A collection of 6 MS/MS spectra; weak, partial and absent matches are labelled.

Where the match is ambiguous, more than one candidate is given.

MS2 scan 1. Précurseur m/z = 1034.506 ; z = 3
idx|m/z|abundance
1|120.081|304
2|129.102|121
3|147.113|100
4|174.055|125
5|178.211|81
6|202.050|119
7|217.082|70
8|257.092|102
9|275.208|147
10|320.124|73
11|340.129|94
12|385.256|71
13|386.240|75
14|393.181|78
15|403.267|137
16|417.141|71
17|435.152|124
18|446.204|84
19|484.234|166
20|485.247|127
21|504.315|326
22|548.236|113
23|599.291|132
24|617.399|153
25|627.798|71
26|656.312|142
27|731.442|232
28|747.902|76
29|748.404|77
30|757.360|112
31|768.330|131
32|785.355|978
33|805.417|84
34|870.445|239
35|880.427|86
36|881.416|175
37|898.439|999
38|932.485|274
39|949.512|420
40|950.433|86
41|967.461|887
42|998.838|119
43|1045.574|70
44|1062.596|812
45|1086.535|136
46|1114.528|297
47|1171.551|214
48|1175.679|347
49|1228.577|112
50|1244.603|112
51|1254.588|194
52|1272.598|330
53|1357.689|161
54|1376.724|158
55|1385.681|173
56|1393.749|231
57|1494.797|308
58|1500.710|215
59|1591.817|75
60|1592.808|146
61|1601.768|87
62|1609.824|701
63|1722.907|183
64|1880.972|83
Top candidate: none found

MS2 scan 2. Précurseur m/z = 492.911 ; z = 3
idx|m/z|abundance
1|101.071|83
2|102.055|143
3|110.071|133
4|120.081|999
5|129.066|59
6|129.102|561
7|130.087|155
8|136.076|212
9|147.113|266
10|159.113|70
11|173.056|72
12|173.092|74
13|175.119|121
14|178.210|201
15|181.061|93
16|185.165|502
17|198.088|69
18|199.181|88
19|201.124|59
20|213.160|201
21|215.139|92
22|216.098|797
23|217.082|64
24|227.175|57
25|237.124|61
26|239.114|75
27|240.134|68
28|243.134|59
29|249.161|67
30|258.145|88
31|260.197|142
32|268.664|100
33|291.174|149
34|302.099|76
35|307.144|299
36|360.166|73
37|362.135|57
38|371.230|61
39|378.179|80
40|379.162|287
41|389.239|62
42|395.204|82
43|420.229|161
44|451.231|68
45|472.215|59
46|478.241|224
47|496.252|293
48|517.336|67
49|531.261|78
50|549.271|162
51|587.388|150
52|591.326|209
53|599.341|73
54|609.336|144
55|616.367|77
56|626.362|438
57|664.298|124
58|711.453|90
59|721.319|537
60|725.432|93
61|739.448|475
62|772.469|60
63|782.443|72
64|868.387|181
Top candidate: EKHTIHIY(ph)N(deam)IK (0.95)
Fragment ions: 129.102 (y1-H2O), 496.252 (b4), 147.113 (y1), 478.241 (b4-H2O), 136.076 (immonium Y), 591.326 (b5-H2O), 130.087 (y1-NH3), 609.336 (b5), 102.055 (a1), 260.197 (y2), 110.071 (immonium H), 258.145 (b2), 395.204 (b3), 378.179 (b3-NH3), 240.134 (b2-H2O)

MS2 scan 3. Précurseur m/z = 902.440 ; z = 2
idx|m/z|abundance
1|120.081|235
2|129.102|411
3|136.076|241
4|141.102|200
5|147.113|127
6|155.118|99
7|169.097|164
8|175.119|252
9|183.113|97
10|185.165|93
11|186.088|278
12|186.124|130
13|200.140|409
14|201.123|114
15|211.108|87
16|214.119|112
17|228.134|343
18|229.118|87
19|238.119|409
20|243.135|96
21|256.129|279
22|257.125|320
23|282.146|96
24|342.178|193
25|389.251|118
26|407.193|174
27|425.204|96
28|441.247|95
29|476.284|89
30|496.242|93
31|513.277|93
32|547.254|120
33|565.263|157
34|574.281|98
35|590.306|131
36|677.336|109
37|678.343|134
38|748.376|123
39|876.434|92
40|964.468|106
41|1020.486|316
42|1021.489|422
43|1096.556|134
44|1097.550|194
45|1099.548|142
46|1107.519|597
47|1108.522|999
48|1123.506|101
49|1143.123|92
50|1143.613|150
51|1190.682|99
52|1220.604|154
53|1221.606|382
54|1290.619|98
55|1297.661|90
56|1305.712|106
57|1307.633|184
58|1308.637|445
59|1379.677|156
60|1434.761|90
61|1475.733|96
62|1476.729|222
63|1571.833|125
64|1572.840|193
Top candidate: unknown

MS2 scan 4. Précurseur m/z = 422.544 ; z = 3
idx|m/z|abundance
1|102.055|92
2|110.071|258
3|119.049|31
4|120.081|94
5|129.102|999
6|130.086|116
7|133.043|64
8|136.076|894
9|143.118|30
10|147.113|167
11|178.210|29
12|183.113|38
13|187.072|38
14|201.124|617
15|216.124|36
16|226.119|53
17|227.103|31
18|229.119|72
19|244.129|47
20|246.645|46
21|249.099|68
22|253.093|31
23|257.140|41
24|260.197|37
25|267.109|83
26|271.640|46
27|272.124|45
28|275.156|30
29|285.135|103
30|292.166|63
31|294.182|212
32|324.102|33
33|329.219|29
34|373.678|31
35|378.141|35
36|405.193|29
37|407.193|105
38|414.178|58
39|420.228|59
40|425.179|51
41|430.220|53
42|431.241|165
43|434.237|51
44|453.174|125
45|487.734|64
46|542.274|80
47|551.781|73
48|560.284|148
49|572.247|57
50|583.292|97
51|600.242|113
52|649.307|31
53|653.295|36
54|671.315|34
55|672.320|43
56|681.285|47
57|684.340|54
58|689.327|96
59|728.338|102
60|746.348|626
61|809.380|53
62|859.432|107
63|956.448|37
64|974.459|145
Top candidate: YKDLY(ph)VSGLK (0.98)
Fragment ions: 129.102 (y1-H2O), 136.076 (immonium Y), 746.348 (y6), 147.113 (y1), 974.459 (y8), 130.086 (y1-NH3), 600.242 (internal KDLY(ph)), 859.432 (y7), 407.193 (b3), 728.338 (y6-H2O), 551.781 (y9^2), 487.734 (y8^2), 292.166 (b2), 430.220 (y7^2), 226.119 (internal VSG-H2O), 244.129 (internal VSG), 260.197 (y2), 956.448 (y8-H2O), 373.678 (y6^2)

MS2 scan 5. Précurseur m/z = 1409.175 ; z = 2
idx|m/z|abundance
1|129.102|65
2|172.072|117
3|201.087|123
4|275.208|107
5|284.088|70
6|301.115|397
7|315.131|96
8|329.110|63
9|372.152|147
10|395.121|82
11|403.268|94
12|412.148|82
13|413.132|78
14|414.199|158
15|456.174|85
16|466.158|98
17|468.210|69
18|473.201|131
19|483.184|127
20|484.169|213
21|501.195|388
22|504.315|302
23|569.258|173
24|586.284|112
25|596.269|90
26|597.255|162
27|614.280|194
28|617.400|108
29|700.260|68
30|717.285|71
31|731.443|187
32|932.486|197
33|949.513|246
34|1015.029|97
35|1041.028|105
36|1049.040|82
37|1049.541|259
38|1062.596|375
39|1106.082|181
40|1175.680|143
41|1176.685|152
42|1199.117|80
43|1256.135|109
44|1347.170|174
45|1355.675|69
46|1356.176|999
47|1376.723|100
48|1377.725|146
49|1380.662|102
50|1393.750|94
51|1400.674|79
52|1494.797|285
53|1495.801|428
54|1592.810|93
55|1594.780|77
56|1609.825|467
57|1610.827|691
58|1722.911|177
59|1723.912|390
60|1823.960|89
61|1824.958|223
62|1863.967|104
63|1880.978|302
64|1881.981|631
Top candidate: not identified

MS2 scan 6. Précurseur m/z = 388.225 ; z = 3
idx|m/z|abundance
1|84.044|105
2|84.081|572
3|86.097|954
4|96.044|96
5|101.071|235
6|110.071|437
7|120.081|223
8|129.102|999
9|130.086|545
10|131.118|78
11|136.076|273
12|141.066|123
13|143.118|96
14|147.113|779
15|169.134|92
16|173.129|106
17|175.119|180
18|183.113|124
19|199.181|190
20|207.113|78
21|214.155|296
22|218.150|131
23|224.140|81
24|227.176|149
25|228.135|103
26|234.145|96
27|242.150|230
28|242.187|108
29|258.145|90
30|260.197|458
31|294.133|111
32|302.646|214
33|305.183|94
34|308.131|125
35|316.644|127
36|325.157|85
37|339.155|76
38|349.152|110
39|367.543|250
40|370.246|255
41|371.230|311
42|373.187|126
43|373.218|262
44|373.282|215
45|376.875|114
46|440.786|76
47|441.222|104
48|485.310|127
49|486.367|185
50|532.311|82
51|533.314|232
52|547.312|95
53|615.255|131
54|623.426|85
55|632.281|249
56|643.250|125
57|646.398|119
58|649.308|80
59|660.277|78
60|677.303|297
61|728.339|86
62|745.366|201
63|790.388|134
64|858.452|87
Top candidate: T(ph)IREPLIIK (0.99)
Fragment ions: 129.102 (y1-H2O), 86.097 (immonium L/I), 147.113 (y1), 84.081 (immonium K-NH3), 130.086 (y1-NH3), 260.197 (y2), 677.303 (b5), 373.282 (y3), 486.367 (y4), 790.388 (b6), 242.187 (y2-H2O), 84.044 (immonium E-H2O), 649.308 (a5), 660.277 (b5-NH3), 339.155 (b5^2)

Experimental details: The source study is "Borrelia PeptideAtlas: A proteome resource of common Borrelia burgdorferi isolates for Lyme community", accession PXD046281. Taxonomy: Borreliella burgdorferi. Cultured spirochetes; membrane proteins enriched by surface biotinylation, total proteome fractionated by high pH reversed-phase chromatography; tryptic digests analysed by LC-MS/MS (Q Exactive and other instruments).